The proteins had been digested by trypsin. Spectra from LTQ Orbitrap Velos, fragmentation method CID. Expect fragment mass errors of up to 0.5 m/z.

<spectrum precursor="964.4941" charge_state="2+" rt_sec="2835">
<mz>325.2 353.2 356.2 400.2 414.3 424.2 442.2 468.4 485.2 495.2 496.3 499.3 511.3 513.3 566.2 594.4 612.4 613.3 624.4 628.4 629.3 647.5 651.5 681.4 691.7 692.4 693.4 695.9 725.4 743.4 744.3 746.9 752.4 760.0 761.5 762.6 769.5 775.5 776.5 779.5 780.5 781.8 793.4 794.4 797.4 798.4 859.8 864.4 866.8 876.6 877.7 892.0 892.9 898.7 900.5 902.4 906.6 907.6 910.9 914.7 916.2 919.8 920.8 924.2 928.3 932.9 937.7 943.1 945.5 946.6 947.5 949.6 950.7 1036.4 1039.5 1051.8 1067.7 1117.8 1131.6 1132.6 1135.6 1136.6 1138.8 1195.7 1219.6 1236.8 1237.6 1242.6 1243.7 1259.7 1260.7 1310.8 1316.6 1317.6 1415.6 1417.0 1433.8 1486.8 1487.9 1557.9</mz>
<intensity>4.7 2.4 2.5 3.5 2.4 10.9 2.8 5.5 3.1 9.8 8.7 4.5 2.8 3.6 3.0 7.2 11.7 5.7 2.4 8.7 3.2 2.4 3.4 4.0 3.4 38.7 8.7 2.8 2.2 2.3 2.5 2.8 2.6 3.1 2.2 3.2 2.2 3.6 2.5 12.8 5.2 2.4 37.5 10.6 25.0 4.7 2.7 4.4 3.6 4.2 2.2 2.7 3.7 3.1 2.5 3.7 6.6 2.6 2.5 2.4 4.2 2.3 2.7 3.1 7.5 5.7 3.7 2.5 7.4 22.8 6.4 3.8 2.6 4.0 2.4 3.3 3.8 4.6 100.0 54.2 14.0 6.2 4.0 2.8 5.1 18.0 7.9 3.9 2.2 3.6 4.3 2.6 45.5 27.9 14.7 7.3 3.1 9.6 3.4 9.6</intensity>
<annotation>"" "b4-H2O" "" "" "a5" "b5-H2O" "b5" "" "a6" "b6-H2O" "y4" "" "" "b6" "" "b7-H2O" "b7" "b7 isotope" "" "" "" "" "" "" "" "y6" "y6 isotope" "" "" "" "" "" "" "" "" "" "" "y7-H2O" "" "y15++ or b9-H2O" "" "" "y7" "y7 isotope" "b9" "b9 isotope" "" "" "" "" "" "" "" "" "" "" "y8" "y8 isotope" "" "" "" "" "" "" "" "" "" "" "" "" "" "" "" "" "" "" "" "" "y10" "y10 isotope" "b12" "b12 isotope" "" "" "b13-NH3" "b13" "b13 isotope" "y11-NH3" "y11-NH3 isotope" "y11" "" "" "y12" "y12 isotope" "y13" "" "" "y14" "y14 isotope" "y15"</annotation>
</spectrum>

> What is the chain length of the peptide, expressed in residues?
19 residues long.

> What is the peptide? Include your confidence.
EAGIAAVGQPQITPVSM[Oxidation]DK (prob. 99%)

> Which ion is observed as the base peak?
It is y10 at m/z 1131.6: the last 10 residues (PQITPVSMDK), charge 1+.

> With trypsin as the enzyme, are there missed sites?
The peptide contains none.